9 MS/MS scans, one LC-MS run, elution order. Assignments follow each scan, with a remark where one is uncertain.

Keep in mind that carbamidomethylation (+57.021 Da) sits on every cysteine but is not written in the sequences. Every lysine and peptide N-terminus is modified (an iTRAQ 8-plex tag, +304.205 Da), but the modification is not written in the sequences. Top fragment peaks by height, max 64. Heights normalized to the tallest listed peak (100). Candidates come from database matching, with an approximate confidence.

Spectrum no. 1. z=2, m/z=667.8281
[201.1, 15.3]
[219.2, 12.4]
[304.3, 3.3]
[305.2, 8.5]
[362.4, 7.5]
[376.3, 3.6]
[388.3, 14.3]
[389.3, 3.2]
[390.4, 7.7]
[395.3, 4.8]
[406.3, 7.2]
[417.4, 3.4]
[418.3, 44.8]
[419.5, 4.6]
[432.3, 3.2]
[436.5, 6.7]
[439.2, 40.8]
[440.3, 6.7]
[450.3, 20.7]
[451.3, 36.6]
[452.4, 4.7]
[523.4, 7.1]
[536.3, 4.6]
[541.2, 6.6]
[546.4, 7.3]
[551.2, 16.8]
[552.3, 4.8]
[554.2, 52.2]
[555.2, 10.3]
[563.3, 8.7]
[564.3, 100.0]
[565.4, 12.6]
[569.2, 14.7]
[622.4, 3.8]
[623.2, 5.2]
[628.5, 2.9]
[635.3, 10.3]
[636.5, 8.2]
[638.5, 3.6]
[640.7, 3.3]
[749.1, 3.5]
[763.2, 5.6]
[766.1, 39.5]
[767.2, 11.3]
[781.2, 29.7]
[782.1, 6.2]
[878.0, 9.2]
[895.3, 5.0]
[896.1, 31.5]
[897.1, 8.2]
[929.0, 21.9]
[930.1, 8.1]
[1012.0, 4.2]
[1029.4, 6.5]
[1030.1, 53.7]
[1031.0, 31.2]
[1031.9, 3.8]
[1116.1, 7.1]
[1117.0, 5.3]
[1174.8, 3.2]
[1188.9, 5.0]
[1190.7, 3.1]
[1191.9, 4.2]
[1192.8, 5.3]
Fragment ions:
* 439.2 = y3
* 554.2 = y4
* 766.1 = y6
* 929.0 = y7
* 569.2 = b2
* 781.2 = b4
* 896.1 = b5
* 749.1 = y6-NH3
* 551.2 = b2-H2O
* 763.2 = b4-H2O
* 878.0 = b5-H2O
* 541.2 = a2
* 440.3 = y3 M+1
* 552.3 = b2-H2O M+1
* 555.2 = y4 M+1
* 767.2 = y6 M+1
* 782.1 = b4 M+1
* 897.1 = b5 M+1
* 930.1 = y7 M+1
Best match: TYPDDTYR, probability 95%
Modifications: only the fixed ones; Measured neutral mass: 1333.642 Da; Order not fixed by the main ion series: P3-D4, T6-R8

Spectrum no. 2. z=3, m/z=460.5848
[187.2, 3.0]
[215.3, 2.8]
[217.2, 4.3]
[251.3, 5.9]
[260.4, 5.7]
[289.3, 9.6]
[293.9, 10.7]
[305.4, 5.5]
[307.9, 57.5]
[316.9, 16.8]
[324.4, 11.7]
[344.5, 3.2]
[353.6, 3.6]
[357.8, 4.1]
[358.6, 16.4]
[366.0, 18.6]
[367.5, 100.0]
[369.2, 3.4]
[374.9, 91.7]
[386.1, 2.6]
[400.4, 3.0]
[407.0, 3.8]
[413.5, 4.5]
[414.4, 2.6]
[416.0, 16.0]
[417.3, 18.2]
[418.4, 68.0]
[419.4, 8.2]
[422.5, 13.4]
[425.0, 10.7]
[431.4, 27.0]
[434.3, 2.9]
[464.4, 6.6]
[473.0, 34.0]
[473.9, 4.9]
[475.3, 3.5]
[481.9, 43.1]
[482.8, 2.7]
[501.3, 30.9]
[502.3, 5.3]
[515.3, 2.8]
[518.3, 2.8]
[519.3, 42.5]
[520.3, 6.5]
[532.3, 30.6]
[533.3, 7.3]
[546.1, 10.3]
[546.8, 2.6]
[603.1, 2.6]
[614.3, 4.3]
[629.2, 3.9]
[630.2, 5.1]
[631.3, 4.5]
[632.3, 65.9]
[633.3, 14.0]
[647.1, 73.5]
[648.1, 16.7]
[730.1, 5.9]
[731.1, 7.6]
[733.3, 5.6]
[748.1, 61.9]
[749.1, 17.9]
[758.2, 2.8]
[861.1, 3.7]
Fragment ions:
* 733.3 = y6
* 367.5 = y6^2
* 431.4 = y7^2
* 481.9 = y8^2
* 418.4 = b1
* 519.3 = b2
* 647.1 = b3
* 324.4 = b3^2
* 546.1 = b7^2
* 293.9 = y5-H2O^2
* 422.5 = y7-H2O^2
* 501.3 = b2-H2O
* 419.4 = b1 M+1
* 520.3 = b2 M+1
* 648.1 = b3 M+1
Best match: LTQEQVSDR, probability 70%
Measured neutral mass: 1378.733 Da

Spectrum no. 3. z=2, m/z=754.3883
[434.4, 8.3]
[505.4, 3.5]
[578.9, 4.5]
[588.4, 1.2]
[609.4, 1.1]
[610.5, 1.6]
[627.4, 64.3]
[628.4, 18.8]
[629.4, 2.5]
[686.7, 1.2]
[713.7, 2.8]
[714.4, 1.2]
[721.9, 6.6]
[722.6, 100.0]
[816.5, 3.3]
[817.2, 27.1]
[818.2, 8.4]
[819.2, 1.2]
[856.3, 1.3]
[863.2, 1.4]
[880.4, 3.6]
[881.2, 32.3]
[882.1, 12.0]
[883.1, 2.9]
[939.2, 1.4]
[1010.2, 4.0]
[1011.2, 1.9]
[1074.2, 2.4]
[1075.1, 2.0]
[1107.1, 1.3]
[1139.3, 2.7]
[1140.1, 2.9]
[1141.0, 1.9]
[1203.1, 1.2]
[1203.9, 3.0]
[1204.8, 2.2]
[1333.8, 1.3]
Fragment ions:
* 627.4 = y5
* 434.4 = b1
* 505.4 = b2
* 881.2 = b5
* 1333.8 = b9
* 628.4 = y5 M+1
* 882.1 = b5 M+1
Best match: EAM(+15.99)NDPLLER, probability 99%
Modifications: oxidation on M3; Measured neutral mass: 1506.762 Da; Order not fixed by the main ion series: M3-D5, P6-E9

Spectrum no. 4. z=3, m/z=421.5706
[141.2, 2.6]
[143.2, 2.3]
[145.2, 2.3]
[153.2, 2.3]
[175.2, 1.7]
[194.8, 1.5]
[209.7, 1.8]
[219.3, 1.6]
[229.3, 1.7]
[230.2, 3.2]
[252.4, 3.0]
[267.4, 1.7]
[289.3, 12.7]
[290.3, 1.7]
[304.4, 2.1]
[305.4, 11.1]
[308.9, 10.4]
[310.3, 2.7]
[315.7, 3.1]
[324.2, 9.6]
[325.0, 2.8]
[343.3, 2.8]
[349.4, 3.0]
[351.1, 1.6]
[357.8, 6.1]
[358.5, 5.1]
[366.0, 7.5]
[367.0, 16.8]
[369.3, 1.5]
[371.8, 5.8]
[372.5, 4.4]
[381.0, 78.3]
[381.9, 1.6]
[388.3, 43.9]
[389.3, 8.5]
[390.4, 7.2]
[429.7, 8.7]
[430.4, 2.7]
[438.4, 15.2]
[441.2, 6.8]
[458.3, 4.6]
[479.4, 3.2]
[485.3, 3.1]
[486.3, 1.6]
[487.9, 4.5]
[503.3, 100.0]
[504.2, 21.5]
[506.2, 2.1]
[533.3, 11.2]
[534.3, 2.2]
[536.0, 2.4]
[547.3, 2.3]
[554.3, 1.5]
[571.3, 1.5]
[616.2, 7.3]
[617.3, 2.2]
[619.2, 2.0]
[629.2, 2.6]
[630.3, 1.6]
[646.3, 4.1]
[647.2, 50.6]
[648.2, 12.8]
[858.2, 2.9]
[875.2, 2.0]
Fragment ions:
* 289.3 = y2
* 388.3 = y3
* 503.3 = y4
* 252.4 = y4^2
* 616.2 = y5
* 308.9 = y5^2
* 533.3 = b2
* 647.2 = b3
* 324.2 = b3^2
* 381.0 = b4^2
* 438.4 = b5^2
* 487.9 = b6^2
* 429.7 = b5-H2O^2 or b5-NH3^2
* 389.3 = y3 M+1
* 504.2 = y4 M+1
* 534.3 = b2 M+1
* 617.3 = y5 M+1
* 648.2 = b3 M+1
Best match: DINLDVNR, probability 65%; or IDNLDVNR, probability 20%
More than one peptide fits the precursor and some of the fragments.
Measured neutral mass: 1261.690 Da

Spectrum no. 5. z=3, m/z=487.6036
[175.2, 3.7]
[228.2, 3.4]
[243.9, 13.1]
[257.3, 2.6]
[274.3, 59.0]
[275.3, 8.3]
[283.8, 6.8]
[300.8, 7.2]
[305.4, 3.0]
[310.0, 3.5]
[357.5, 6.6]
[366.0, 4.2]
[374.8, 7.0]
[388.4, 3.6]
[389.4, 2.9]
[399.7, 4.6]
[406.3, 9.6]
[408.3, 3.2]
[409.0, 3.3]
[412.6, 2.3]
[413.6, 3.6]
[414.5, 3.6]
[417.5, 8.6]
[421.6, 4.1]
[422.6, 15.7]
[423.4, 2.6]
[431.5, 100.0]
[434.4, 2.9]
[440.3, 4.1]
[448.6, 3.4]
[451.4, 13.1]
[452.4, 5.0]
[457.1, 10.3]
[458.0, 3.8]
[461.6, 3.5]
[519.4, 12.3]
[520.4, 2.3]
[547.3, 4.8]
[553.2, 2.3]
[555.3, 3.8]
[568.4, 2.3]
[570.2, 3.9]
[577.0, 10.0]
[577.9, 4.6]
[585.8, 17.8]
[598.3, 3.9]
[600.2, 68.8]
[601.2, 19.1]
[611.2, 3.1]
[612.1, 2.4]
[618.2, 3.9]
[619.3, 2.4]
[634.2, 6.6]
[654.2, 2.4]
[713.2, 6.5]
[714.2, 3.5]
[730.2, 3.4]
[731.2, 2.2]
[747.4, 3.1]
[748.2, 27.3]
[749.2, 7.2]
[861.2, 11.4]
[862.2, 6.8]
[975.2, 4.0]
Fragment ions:
* 274.3 = y2
* 243.9 = y4^2
* 600.2 = y5
* 713.2 = y6
* 406.3 = b1
* 634.2 = b3
* 748.2 = b4
* 861.2 = b5
* 431.5 = b5^2
* 422.6 = b5-H2O^2 or b5-NH3^2
* 519.4 = b2 or y9-H2O^2
* 601.2 = y5 M+1
* 714.2 = y6 M+1
* 749.2 = b4 M+1
* 862.2 = b5 M+1
Best match: TLDNLNPDVR, probability 99%
Modifications: only the fixed ones; Measured neutral mass: 1459.789 Da; Order not fixed by the main ion series: L2-D3, P7-D8, V9-R10

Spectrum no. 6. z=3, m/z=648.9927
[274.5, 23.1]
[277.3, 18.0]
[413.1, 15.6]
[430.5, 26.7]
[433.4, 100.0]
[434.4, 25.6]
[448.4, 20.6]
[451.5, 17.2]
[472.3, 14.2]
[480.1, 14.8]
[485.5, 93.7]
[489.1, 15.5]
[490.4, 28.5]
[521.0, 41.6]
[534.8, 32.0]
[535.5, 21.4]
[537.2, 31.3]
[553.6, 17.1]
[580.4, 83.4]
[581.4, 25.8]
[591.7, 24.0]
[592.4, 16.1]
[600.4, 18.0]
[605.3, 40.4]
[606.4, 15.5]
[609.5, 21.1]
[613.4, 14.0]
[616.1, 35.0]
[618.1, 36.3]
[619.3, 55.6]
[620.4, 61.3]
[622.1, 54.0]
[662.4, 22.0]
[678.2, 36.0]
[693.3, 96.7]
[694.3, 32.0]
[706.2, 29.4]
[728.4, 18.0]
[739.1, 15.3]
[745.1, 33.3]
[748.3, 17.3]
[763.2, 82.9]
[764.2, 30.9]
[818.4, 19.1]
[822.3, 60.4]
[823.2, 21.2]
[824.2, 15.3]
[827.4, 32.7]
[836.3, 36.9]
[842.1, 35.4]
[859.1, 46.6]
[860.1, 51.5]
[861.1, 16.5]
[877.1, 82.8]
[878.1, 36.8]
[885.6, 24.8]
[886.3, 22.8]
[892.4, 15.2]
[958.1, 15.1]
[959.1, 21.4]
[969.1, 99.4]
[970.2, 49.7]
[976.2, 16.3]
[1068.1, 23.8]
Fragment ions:
* 605.3 = y5
* 706.2 = y6
* 763.2 = y7
* 976.2 = y9
* 489.1 = y9^2
* 580.4 = b2
* 693.3 = b3
* 822.3 = b4
* 591.7 = b7^2
* 620.4 = b8^2
* 728.4 = b10^2
* 836.3 = b12^2
* 886.3 = b13^2
* 827.4 = b12-H2O^2
* 877.1 = y8 or b13-H2O^2
* 581.4 = b2 M+1
* 606.4 = y5 M+1
* 694.3 = b3 M+1
* 764.2 = y7 M+1
* 823.2 = b4 M+1
Best match: QFIEM(+15.99)VNGTDSEVR, probability 99%
Modifications: oxidation on M5; Measured neutral mass: 1943.956 Da; Order not fixed by the main ion series: Q1-F2, V6-N7, S11-E12

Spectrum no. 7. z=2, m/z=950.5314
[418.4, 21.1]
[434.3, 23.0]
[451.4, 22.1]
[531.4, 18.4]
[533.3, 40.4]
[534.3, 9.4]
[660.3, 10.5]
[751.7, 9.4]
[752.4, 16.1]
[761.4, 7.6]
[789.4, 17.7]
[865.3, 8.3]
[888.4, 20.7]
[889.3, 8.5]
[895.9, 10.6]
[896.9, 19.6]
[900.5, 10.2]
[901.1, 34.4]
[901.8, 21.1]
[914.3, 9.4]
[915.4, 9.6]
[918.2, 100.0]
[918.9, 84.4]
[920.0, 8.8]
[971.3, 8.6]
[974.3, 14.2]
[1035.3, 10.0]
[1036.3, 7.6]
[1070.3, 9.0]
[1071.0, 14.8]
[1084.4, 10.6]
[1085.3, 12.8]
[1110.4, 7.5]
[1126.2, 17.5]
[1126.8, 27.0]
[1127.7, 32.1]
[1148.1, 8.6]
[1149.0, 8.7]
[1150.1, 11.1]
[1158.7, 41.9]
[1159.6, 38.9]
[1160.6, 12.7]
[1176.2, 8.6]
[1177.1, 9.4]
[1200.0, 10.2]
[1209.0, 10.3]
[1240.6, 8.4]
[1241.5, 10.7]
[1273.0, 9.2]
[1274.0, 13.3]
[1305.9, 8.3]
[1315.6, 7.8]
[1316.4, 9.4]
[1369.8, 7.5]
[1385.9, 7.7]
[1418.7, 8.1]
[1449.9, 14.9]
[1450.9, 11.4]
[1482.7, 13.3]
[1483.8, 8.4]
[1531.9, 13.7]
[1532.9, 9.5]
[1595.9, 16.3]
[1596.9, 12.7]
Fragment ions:
* 451.4 = y1
* 752.4 = y4
* 865.3 = y5
* 1240.6 = y8
* 1369.8 = y9
* 1482.7 = y10
* 418.4 = b1
* 531.4 = b2
* 660.3 = b3
* 789.4 = b4
* 888.4 = b5
* 1449.9 = b10
* 434.3 = y1-NH3
* 761.4 = a4
* 889.3 = b5 M+1
* 1450.9 = b10 M+1
* 1483.8 = y10 M+1
Best match: LIEEVM(+15.99)IGEDK, probability 99%
Modifications: oxidation on M6; Measured neutral mass: 1899.048 Da; Order not fixed by the main ion series: G8-D10

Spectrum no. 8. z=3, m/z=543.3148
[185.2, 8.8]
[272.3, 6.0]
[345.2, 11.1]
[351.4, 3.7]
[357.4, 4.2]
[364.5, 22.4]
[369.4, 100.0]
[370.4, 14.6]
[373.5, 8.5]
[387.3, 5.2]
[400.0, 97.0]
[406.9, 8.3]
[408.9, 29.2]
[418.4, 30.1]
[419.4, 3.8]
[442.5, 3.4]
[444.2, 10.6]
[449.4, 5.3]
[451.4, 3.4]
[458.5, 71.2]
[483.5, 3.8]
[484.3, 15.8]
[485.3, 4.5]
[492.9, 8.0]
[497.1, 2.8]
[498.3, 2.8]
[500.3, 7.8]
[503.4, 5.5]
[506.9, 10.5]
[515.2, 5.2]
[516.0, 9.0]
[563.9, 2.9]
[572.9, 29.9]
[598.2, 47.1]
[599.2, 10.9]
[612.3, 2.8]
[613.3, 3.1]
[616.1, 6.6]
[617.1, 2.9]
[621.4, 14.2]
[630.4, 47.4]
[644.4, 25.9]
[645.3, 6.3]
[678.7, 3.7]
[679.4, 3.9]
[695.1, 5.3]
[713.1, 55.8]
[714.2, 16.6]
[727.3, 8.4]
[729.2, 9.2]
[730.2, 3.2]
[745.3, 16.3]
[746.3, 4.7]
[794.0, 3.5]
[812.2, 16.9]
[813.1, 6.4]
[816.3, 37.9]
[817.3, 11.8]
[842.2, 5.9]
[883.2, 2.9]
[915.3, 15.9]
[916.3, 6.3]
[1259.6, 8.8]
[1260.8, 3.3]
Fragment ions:
* 369.4 = y3
* 185.2 = y3^2
* 598.2 = y6
* 713.1 = y7
* 812.2 = y8
* 406.9 = y8^2
* 883.2 = y9
* 492.9 = y10^2
* 418.4 = b1
* 644.4 = b3
* 745.3 = b4
* 816.3 = b5
* 408.9 = b5^2
* 915.3 = b6
* 458.5 = b6^2
* 516.0 = b7^2
* 572.9 = b9^2
* 1259.6 = b10
* 630.4 = b10^2
* 678.7 = b11^2
* 695.1 = y7-H2O
* 506.9 = b7-H2O^2
* 563.9 = b9-H2O^2
* 621.4 = b10-H2O^2
* 503.4 = a2
* 484.3 = y4 or y10-NH3^2
* 727.3 = b12^2 or b4-H2O
* 370.4 = y3 M+1
* 419.4 = b1 M+1
* 599.2 = y6 M+1
* 645.3 = b3 M+1
* 714.2 = y7 M+1
* 746.3 = b4 M+1
* 813.1 = y8 M+1
* 817.3 = b5 M+1
* 916.3 = b6 M+1
* 1260.8 = b10 M+1
Best match: LILTAVDGGDPPR, probability 99%
Modifications: only the fixed ones; Measured neutral mass: 1626.923 Da; Order not fixed by the main ion series: P12-R13

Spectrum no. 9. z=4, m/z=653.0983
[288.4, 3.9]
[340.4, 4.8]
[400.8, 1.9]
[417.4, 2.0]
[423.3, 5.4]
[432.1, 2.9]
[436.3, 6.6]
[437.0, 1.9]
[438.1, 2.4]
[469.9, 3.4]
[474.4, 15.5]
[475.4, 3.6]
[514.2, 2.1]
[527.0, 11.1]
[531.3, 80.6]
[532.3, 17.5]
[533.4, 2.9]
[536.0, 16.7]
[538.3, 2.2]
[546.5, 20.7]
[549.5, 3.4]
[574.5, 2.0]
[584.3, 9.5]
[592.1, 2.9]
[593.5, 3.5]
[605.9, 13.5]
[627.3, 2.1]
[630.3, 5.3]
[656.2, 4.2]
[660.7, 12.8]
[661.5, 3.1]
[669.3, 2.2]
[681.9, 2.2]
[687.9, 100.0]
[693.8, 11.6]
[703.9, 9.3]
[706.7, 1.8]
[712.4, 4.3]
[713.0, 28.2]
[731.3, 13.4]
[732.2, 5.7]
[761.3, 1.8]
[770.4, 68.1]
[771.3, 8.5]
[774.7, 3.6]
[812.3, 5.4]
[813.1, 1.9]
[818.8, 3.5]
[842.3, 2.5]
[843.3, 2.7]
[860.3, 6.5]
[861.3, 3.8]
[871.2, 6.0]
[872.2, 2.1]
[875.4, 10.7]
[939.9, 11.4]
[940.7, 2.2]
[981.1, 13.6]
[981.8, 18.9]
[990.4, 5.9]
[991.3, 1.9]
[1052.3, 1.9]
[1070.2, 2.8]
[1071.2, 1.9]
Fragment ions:
* 474.4 = y4
* 531.3 = y5
* 630.3 = y6
* 731.3 = y7
* 860.3 = y8
* 536.0 = y10^2
* 593.5 = y11^2
* 592.1 = b3
* 871.2 = b6
* 605.9 = b9^2
* 713.0 = b11^2
* 770.4 = b12^2
* 818.8 = b13^2
* 875.4 = b14^2
* 939.9 = b15^2
* 990.4 = b16^2
* 842.3 = y8-H2O
* 584.3 = y11-H2O^2
* 703.9 = b11-H2O^2
* 475.4 = y4 M+1
* 532.3 = y5 M+1
* 732.2 = y7 M+1
* 861.3 = y8 M+1
* 872.2 = b6 M+1
Best match: TADHAAPEITLDPLETVGGEIR, probability 99%
Modifications: only the fixed ones; Measured neutral mass: 2608.364 Da; Order not fixed by the main ion series: T1-D3, H4-A6, P7-I9, T10-L11, G19-R22

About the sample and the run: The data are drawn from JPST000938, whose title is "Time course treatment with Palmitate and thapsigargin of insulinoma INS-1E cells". The origin of the sample is Rattus rattus. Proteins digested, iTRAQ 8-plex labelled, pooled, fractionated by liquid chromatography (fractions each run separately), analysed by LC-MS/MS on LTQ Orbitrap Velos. Sample conditions: material: INS-1E insulinoma cells; strain: INS-1E. Proteins were subjected to digestion with trypsin. Spectra were recorded on LTQ Orbitrap Velos using CID fragmentation. Fragment tolerance: 0.5 m/z.